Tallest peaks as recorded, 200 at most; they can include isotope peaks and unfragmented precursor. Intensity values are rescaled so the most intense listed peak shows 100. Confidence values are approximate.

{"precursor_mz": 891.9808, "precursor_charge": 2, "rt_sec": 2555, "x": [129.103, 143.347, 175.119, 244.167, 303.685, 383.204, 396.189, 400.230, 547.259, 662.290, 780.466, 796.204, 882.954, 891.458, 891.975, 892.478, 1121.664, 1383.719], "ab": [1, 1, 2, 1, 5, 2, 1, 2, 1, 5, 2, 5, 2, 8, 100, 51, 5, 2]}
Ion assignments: y1 +R (175.119); y3 +PQ (400.230); y7 (780.466); y10 +EIV (1121.664); b5 (547.259); b6 +D (662.290); b13 (1383.719); y3-17 (383.204); precursor-18^2+ (882.954); precursor^2+ (891.975); precursor^2+ M+1 (892.478)
Likeliest peptide: AGRFDDEIVPVAIPQR
ID confidence: probable, 90%
Modifications: none
Share of listed intensity explained: 88%
Bonds covered: 5 of 15

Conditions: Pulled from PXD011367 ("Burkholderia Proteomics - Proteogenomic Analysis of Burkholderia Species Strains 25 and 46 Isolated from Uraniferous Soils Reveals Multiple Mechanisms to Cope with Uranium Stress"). The biological material was derived from Burkholderia sp. H5.7(2011). Sample details: strain: SRS-46; genome: SAMN08567954; material: cells; treatment: uranyl nitrate; dose: 1000 µM uranium; time: 1 day; medium: 4 M medium with 0.04% yeast extract. The protease used was trypsin. Recorded on Q Exactive.